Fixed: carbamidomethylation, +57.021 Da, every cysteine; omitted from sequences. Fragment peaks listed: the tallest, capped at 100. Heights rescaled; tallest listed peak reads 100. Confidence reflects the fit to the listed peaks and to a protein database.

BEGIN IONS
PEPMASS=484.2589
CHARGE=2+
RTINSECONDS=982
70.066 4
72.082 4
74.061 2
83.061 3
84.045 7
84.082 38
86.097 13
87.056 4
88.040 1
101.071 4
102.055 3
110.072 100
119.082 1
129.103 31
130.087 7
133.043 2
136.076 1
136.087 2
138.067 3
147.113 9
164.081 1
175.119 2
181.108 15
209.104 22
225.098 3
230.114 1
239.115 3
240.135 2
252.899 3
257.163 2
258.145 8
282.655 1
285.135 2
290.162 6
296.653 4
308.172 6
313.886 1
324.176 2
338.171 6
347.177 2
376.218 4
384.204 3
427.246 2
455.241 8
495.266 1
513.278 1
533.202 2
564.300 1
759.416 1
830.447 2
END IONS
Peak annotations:
y1 +K	147.113
y3 +TQ	376.218
y4 +H	513.278
y6 +VF	759.416
y7 +A	830.447
b2 +HA	209.104
b3 +V	308.172
b4 +F	455.241
b5 2+ +H	296.653
b6 2+ +T	347.177
y1-H2O	129.103
y1-NH3	130.087
y2-H2O	257.163
y2-NH3	258.145
y4-H2O	495.266
b3-H2O	290.162
b6-H2O 2+	338.171
a2	181.108
a4	427.246
TQ internal	230.114
HT internal	239.115
FH internal	285.135
VFH internal	384.204
imm V	72.082
imm T	74.061
imm Q-NH3	84.045
imm K-NH3	84.082
imm Q	101.071
imm H	110.072
Peptide call: HAVFHTQK
Assignment confidence: 99%
PTMs: none
Share of listed intensity explained: 84%
Cleavages seen: 7 of 7
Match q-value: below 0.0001
Order not fixed by the main ion series: none

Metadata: Sample: Arabidopsis thaliana. Conditions of this sample: strain: Col-0; material: roots; treatment: naphthyl acetic acid; dose: 5 µM; time: 3 days after treatment (17 days growth); medium: 0.3x Murashige and Skoog, 1% sucrose, liquid; extract: anti-GFP co-immunoprecipitation of crosslinked microsomes. Digestion was done with trypsin. Mass spectrometer used: Q Exactive.